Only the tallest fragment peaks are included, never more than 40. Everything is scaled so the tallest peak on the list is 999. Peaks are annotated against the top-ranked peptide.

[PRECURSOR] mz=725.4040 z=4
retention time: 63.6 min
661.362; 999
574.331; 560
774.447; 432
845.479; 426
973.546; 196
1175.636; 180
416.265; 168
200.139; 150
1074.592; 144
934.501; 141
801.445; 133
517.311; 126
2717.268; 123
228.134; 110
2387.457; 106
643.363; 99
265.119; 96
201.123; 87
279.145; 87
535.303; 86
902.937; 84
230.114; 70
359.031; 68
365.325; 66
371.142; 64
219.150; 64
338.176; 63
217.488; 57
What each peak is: 200.14 -> QV-CO internal; 201.12 -> VT internal; 228.13 -> QV internal; 230.11 -> TQ internal; 416.27 -> y4; 517.31 -> y5; 574.33 -> y6; 643.36 -> y7-H2O; 661.36 -> y7; 774.45 -> y8; 845.48 -> y9; 973.55 -> y10; 1074.59 -> y11; 1175.64 -> y12
Sequence: LALGEDSQVIKDKLNVTTQALSGTGALR
Probability: 90%
Close rivals: -
Mods: none
Monoisotopic mass: 2897.5822 Da
Matched intensity: 75%
Backbone bonds with an ion: 9 of 27
Organism: Elysia crispata
Measured neutral mass: 2897.587 Da
Stretches of unproven order: L1-V16, G25-R28

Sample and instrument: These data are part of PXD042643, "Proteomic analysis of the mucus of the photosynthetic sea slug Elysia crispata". Sampled organism(s): Elysia crispata. The sample: material: mucus; time: adult. Digestion protease: trypsin. Spectra from Q Exactive, fragmentation method HCD.